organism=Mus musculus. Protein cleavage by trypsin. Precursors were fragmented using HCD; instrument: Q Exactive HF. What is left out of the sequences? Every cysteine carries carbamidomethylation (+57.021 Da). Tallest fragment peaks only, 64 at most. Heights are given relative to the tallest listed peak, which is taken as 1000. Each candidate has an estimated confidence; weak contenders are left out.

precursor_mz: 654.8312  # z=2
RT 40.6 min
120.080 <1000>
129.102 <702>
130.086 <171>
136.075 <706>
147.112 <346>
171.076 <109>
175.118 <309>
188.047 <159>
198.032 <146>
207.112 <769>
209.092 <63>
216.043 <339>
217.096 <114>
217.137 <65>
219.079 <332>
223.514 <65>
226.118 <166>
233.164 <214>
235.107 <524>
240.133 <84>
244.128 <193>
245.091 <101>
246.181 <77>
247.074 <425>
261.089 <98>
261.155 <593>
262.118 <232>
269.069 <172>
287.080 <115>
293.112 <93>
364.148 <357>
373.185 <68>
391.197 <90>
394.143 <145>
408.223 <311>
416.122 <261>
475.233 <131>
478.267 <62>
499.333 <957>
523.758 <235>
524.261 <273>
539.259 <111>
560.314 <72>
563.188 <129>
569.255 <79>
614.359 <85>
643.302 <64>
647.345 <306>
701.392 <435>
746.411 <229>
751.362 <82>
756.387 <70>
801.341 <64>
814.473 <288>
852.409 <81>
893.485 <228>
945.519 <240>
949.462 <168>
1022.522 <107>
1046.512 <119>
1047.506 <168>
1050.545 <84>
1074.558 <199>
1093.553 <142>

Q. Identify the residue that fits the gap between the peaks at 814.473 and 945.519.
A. With a residue mass of 131.040, methionine (M) matches the gap of 131.046.

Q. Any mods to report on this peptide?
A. Modifications to report: none.

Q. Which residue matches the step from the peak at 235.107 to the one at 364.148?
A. Subtraction gives 129.041, which matches the residue mass of glutamate (E) (129.043).

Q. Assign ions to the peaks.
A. 175.118 [y1 +R], 499.333 [y4 +PVK], 614.359 [y5 +D], 701.392 [y6 +S], 814.473 [y7 +L], 945.519 [y8 +M], 1074.558 [y9 +E], 235.107 [b2 +AY], 364.148 [b3 +E], 217.096 [b2-H2O], 207.112 [a2], 136.075 [Y immonium]

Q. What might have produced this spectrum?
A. AYEMLSDPVKR
Estimated confidence: 99%